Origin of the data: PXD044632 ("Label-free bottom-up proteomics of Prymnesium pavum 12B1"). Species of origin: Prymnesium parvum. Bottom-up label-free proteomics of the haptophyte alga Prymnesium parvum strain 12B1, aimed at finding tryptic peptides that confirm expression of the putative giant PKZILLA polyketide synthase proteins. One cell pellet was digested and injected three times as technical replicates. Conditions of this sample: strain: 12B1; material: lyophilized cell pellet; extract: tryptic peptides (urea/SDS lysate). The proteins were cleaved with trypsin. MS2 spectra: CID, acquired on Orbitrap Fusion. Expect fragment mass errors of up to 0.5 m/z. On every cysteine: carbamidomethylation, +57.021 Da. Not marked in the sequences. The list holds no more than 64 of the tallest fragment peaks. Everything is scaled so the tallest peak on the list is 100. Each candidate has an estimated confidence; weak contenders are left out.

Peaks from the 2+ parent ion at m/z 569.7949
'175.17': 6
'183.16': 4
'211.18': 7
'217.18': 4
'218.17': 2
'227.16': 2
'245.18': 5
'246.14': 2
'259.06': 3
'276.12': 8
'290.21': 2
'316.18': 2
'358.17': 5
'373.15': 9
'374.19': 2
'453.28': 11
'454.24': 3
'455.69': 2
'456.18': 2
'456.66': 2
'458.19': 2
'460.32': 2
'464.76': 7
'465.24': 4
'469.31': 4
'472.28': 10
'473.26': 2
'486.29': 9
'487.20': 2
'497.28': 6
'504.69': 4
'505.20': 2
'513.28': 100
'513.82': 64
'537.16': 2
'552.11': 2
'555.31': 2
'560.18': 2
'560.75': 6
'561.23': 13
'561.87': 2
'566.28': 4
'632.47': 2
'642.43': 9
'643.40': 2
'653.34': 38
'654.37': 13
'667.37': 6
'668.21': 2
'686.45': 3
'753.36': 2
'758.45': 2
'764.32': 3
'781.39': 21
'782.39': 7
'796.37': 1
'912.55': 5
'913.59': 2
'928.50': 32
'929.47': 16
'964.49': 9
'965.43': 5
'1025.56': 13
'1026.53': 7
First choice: IPFQSIYDR
Reliability: 99%
Mods: none | Chemical formula: C53H79N13O15 | Precursor mass error: -5.8 ppm | Share of listed intensity explained: 62%
Matched peaks: 175.17 (y(1)), 290.21 (y(2)), 453.28 (y(3)), 566.28 (y(4)), 653.34 (y(5)), 781.39 (y(6)), 928.50 (y(7)), 464.76 (y(7)++), 1025.56 (y(8)), 513.28 (y(8)++), 211.18 (b(2)), 358.17 (b(3)), 486.29 (b(4)), 686.45 (b(6)), 964.49 (b(8)), 764.32 (y(6)-NH3), 469.31 (b(4)-NH3), 555.31 (b(5)-H2O), 183.16 (a(2)), 454.24 (y(3) 13C), 487.20 (b(4) 13C), 654.37 (y(5) 13C), 782.39 (y(6) 13C), 929.47 (y(7) 13C), 965.43 (b(8) 13C), 1026.53 (y(8) 13C)